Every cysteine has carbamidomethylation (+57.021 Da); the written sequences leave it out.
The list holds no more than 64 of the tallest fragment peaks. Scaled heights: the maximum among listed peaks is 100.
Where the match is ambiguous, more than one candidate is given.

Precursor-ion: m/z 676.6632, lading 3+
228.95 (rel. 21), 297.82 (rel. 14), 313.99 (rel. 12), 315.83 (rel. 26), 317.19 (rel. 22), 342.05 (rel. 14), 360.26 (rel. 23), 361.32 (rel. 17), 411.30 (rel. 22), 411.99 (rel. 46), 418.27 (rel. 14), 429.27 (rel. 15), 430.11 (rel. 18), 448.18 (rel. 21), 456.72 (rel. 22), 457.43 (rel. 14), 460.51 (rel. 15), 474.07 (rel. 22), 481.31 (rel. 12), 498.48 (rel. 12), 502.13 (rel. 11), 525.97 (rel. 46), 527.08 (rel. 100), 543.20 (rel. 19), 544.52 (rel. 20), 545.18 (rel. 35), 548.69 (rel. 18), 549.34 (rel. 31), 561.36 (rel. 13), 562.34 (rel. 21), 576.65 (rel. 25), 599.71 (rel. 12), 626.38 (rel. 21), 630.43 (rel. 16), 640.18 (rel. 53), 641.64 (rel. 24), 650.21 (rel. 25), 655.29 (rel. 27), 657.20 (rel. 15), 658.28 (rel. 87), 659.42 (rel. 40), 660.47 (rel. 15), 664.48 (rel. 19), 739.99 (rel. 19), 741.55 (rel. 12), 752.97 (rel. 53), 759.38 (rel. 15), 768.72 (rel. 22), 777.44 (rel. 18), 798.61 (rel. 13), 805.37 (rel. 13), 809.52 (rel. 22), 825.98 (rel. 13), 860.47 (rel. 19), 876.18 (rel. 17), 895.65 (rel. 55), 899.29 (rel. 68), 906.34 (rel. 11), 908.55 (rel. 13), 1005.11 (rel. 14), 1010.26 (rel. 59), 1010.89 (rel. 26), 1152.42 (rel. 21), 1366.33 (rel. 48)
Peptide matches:
- VLFSDINAYEVDLGTDEK: very high
Mods: none; Chemical formula: C90H138N20O33; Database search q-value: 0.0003; Residues the ladder does not order: V1-L2, S4-D5, I6-A8, Y9-E10, D12-L13, G14-K18
Explained peaks:
228.95 (rel. 21) = unknown, 297.82 (rel. 14) = unknown, 313.99 (rel. 12) = unknown, 315.83 (rel. 26) = unknown, 317.19 (rel. 22) = unknown, 342.05 (rel. 14) = unknown, 360.26 (rel. 23) = b3+, 361.32 (rel. 17) = unknown, 411.30 (rel. 22) = unknown, 411.99 (rel. 46) = unknown, 418.27 (rel. 14) = unknown, 429.27 (rel. 15) = b4-H2O+, 430.11 (rel. 18) = unknown, 448.18 (rel. 21) = unknown, 456.72 (rel. 22) = unknown, 457.43 (rel. 14) = unknown, 460.51 (rel. 15) = unknown, 474.07 (rel. 22) = unknown, 481.31 (rel. 12) = unknown, 498.48 (rel. 12) = unknown, 502.13 (rel. 11) = unknown, 525.97 (rel. 46) = unknown, 527.08 (rel. 100) = unknown, 543.20 (rel. 19) = unknown, 544.52 (rel. 20) = unknown, 545.18 (rel. 35) = unknown, 548.69 (rel. 18) = unknown, 549.34 (rel. 31) = y5+, 561.36 (rel. 13) = unknown, 562.34 (rel. 21) = b5+, 576.65 (rel. 25) = unknown, 599.71 (rel. 12) = unknown, 626.38 (rel. 21) = b11++, 630.43 (rel. 16) = unknown, 640.18 (rel. 53) = unknown, 641.64 (rel. 24) = unknown, 650.21 (rel. 25) = unknown, 655.29 (rel. 27) = unknown, 657.20 (rel. 15) = unknown, 658.28 (rel. 87) = unknown, 659.42 (rel. 40) = unknown, 660.47 (rel. 15) = unknown, 664.48 (rel. 19) = unknown, 739.99 (rel. 19) = unknown, 741.55 (rel. 12) = unknown, 752.97 (rel. 53) = unknown, 759.38 (rel. 15) = y7-H2O+, 768.72 (rel. 22) = unknown, 777.44 (rel. 18) = y7+, 798.61 (rel. 13) = unknown, 805.37 (rel. 13) = unknown, 809.52 (rel. 22) = unknown, 825.98 (rel. 13) = unknown, 860.47 (rel. 19) = b8+, 876.18 (rel. 17) = unknown, 895.65 (rel. 55) = unknown, 899.29 (rel. 68) = unknown, 906.34 (rel. 11) = unknown, 908.55 (rel. 13) = y16++, 1005.11 (rel. 14) = unknown, 1010.26 (rel. 59) = unknown, 1010.89 (rel. 26) = unknown, 1152.42 (rel. 21) = b10+, 1366.33 (rel. 48) = unknown

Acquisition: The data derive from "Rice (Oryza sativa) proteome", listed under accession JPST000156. Biological source: Oryza sativa. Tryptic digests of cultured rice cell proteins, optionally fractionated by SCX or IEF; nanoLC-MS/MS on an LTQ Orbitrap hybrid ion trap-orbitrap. Recorded for this sample: material: undifferentiated cultured cells; extract: tryptic digest; fraction: IEF fraction 1. Protease for the digest: trypsin. Measured on LTQ Orbitrap. Fragment tolerance: 0.5 m/z.